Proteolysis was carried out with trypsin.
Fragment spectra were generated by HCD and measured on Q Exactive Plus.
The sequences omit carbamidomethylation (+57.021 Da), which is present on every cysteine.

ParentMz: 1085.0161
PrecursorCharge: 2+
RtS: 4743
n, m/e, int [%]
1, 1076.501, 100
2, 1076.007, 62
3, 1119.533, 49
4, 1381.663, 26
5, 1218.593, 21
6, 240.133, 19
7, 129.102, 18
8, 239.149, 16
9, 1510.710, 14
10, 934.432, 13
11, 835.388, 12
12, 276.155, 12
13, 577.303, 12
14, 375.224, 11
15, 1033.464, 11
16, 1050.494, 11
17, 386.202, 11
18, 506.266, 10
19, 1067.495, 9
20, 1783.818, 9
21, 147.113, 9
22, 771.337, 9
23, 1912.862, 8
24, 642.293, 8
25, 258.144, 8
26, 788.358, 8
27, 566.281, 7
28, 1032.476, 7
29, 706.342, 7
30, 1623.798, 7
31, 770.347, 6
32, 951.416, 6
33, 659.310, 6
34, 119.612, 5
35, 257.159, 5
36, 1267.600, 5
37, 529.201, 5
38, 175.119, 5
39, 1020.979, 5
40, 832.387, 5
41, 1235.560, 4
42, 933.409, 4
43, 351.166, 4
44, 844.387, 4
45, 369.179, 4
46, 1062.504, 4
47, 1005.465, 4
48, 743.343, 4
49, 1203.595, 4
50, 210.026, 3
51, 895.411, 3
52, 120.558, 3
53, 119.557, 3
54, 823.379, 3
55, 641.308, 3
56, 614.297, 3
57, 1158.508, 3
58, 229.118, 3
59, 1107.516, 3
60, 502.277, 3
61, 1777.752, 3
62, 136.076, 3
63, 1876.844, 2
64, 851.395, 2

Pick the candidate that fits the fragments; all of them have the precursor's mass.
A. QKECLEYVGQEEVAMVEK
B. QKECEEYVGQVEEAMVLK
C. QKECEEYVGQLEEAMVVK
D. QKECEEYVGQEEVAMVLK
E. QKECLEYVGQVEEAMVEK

Result: E, QKECLEYVGQVEEAMVEK.

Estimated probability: 99%
Ion assignments: 129.102 y(1)-H2O; 136.076 immonium Y; 147.113 y(1); 229.118 int(VE); 239.149 b(2)-H2O; 240.133 b(2)-NH3; 257.159 b(2); 258.144 y(2)-H2O; 276.155 y(2); 369.179 b(3)-NH3; 375.224 y(3); 386.202 b(3); 506.266 y(4); 529.201 b(4)-NH3; 577.303 y(5); 641.308 b(5)-H2O; 642.293 b(5)-NH3; 659.310 b(5); 706.342 y(6); 770.347 b(6)-H2O; 771.337 b(6)-NH3; 788.358 b(6); 823.379 b(14)-H2O(2+); 832.387 b(14)(2+); 835.388 y(7); 933.409 b(7)-H2O; 951.416 b(7); 1020.979 y(17)(2+); 1032.476 b(8)-H2O; 1033.464 b(8)-NH3; 1050.494 b(8); 1062.504 y(9); 1076.007 p-H2O(2+); 1076.501 p-NH3(2+); 1107.516 b(9); 1119.533 y(10); 1218.593 y(11); 1235.560 b(10); 1381.663 y(12); 1510.710 y(13); 1623.798 y(14); 1777.752 b(15)-NH3; 1783.818 y(15); 1876.844 b(16)-NH3; 1912.862 y(16)